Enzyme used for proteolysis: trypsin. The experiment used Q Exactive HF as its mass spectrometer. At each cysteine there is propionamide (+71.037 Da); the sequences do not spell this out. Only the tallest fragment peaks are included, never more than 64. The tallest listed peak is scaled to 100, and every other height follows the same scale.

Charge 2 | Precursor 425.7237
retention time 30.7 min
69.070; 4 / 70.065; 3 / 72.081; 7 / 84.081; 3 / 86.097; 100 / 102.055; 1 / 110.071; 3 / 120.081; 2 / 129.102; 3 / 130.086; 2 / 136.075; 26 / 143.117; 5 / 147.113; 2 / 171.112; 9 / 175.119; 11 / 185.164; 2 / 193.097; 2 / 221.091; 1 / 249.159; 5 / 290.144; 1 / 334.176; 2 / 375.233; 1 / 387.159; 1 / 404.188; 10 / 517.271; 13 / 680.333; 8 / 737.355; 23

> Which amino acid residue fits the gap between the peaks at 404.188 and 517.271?
Measured gap 113.083 versus residue mass 113.084: a match to leucine or isoleucine (L/I).

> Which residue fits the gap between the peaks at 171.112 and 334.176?
The spacing of 163.064 matches tyrosine (Y), whose residue mass is 163.063.

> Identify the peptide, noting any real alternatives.
IGYLNDR
Match confidence: 0.99

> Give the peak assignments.
86.097: immonium L/I
136.075: immonium Y
143.117: a2
171.112: b2
175.119: y1
193.097: int. GY-CO
221.091: int. GY
290.144: y2
334.176: b3
387.159: y3-NH3
404.188: y3
517.271: y4
680.333: y5
737.355: y6

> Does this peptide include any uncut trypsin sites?
None were missed.